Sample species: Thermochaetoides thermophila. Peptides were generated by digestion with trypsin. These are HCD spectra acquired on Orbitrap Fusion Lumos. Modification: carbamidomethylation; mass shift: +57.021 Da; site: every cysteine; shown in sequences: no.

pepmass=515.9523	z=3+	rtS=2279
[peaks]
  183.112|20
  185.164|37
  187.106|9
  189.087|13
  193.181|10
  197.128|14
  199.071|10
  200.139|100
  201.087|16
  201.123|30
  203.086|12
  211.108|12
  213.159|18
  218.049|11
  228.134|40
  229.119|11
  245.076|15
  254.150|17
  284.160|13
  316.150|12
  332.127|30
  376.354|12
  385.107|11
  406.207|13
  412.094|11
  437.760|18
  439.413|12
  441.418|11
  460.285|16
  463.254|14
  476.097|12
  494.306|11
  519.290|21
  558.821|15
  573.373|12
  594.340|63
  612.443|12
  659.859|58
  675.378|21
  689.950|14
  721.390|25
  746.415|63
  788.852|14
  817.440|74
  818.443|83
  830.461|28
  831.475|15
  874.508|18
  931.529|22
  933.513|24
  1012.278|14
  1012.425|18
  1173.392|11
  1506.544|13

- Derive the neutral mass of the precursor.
  The calculation (m/z − 1.00728) × 3 returns 1544.835 Da.

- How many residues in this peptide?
  It has 14 residues.

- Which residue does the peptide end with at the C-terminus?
  Arginine [R].

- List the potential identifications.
  1. NLMAELKANTTALR | very strong, 99%

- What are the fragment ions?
  460.29 y4; 675.38 y6; 746.42 y7; 874.51 y8; 437.76 y8²⁺; 558.82 y10²⁺; 594.34 y11²⁺; 659.86 y12²⁺; 228.13 b2; 211.11 b2-NH3; 200.14 a2; 332.13 MAE internal

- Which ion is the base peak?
  The peak at m/z 200.139 is a2: the first 2 residues (NL), charge 1+, minus CO.

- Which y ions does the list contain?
  y4, y6, y7, y8, y10, y11 and y12.

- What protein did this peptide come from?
  Exocyst complex component EXO84 (CTHT_0034630, G0S6E5, Chaetomium thermophilum), residues 205 to 218.